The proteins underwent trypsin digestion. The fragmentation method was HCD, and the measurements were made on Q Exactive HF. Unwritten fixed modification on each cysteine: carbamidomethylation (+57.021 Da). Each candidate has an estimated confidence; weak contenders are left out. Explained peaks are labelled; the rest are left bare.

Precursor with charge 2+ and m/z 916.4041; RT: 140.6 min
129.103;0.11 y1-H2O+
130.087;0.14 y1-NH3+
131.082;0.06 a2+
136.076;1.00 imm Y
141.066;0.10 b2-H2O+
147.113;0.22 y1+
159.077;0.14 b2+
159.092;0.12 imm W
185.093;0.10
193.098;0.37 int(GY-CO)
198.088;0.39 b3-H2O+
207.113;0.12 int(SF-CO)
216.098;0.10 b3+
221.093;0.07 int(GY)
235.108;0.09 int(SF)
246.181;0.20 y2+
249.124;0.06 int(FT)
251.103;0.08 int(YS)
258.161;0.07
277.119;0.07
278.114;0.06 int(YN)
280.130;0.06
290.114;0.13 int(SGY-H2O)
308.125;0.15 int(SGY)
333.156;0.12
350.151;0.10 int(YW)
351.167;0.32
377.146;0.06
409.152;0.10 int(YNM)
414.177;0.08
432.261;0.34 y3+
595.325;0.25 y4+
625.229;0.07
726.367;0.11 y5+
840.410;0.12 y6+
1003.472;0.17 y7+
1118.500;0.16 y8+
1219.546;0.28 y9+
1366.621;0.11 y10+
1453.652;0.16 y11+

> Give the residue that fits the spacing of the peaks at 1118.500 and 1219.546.
The separation is 101.046, consistent with threonine (T) at residue mass 101.048.

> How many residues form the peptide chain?
15 amino acid residues.

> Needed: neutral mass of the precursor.
The calculation (m/z − 1.00728) × 2 returns 1830.794 Da.

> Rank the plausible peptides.
ASGYSFTDYNMYWVK (prob. 99%)

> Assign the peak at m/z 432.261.
That peak, m/z 432.261, is y3+: the last 3 residues (WVK), charge 1+.

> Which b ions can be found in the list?
b2 and b3.

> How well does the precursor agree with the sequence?
Since the calculated m/z is 916.4034, the error works out to +0.7 ppm.